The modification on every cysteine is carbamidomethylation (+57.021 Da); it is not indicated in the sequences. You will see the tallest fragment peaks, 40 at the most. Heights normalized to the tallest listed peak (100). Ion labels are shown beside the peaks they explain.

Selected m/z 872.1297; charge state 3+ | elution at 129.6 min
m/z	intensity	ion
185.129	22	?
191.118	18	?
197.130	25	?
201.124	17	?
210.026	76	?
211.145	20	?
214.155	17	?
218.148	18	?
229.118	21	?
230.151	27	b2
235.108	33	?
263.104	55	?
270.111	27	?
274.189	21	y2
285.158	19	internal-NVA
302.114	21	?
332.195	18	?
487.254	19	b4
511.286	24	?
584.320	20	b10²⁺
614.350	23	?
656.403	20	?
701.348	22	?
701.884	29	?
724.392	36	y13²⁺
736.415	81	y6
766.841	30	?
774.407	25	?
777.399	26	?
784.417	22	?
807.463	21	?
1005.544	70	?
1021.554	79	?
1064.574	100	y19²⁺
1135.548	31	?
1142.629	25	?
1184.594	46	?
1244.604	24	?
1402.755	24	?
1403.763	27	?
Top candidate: TKQEPVTVFHQALDNVAPHVEVR
Conf.: 90%
PTMs: none | Chemical formula: C116H184N34O35 | Calculated mass: 2613.3663 Da | Mass error: +0.4 ppm | Intensity explained: 25% | Observed mass: 2613.367 Da | Residues the ladder does not order: T1-K2, Q3-E4, P5-H10, Q11-A17, P18-E21, V22-R23

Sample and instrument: For digestion, trypsin was used. Mass spectrometer: Q Exactive.